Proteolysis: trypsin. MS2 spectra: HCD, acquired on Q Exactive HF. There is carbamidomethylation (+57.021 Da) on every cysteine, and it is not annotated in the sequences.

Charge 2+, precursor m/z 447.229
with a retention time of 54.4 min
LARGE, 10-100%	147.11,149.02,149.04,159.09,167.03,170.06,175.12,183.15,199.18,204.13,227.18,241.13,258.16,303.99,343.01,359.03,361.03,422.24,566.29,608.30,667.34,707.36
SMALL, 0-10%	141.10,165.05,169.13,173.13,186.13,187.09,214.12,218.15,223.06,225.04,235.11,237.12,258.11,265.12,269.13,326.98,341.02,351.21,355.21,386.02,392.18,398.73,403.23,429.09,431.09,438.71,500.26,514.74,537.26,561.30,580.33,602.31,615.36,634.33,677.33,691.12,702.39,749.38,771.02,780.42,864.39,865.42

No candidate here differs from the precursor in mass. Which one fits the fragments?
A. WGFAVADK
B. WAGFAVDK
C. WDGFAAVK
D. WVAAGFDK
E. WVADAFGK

Pick E, WVADAFGK. The counts of b and y ions that match are 2 for A, 2 for B, 2 for C, 4 for D and 7 for E.

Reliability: confident
Peak annotations: y1 at 147.11; W immonium at 159.09; y2 at 204.13; a2 at 258.16; y3 at 351.21; y4 at 422.24; precursor-NH3++ at 438.71; y5 at 537.26; y6 at 608.30; y7 at 707.36